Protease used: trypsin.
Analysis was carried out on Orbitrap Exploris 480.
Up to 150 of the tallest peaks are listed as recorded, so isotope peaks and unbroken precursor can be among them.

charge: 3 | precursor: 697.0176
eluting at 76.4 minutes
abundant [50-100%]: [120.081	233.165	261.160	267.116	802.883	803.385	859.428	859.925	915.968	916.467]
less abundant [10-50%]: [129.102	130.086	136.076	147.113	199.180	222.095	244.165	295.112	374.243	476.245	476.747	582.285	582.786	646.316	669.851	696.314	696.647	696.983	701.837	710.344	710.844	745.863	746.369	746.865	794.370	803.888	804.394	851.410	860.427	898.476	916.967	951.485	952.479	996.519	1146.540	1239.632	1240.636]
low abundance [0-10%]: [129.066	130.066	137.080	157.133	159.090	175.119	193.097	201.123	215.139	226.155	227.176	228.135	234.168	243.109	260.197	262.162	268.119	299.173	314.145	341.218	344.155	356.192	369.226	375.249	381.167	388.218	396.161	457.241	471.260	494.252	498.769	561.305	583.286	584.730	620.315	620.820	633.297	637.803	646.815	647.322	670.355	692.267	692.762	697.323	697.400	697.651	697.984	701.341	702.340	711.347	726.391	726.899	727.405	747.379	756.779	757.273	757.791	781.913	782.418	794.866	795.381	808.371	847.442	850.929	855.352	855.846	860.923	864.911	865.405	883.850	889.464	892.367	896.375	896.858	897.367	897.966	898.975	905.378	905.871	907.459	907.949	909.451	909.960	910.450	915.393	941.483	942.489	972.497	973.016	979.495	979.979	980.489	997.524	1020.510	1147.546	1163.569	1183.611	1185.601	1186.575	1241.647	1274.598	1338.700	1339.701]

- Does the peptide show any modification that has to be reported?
  No, none.

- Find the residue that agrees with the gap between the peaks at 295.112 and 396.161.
  Subtraction gives 101.049, which matches the residue mass of threonine (T) (101.048).

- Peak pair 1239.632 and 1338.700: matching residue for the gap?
  The gap comes to 99.068. The residue that fits is valine (V), residue mass 99.068.

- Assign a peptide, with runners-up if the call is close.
  MYTNQLVGWHLINMGSPK, 99%

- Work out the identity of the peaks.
  * 147.11 = y1
* 244.17 = y2
* 388.22 = y4
* 633.30 = y6
* 996.52 = y9
* 498.77 = y9 2+
* 1239.63 = y11
* 620.32 = y11 2+
* 1338.70 = y12
* 669.85 = y12 2+
* 726.39 = y13 2+
* 847.44 = y15 2+
* 897.97 = y16 2+
* 979.50 = y17 2+
* 295.11 = b2
* 396.16 = b3
* 851.41 = b14 2+
* 129.10 = y1-H2O
* 130.09 = y1-NH3
* 226.16 = y2-H2O
* 781.91 = y14-NH3 2+
* 889.46 = y16-NH3 2+
* 267.12 = a2
* 341.22 = int. QLV
* 344.16 = int. TNQ
* 356.19 = int. NQL
* 381.17 = int. GWH
* 457.24 = int. TNQL
* 494.25 = int. GWHL
* 136.08 = Imm-Y
* 159.09 = Imm-W
* 137.08 = Imm-Y M+1
* 268.12 = a2 M+1
* 620.82 = y11 2+ M+1
* 670.36 = y12 2+ M+1
* 726.90 = y13 2+ M+1
* 727.41 = y13 2+ M+2
* 782.42 = y14-NH3 2+ M+1
* 997.52 = y9 M+1
* 1240.64 = y11 M+1
* 1241.65 = y11 M+2
* 1339.70 = y12 M+1

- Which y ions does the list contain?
  y1, y2, y4, y6, y9, y11, y12, y13, y15, y16 and y17.

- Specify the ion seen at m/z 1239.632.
  The m/z 1239.632 peak is y11, meaning the last 11 residues (GWHLINMGSPK), charge 1+.

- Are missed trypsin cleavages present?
  None were missed.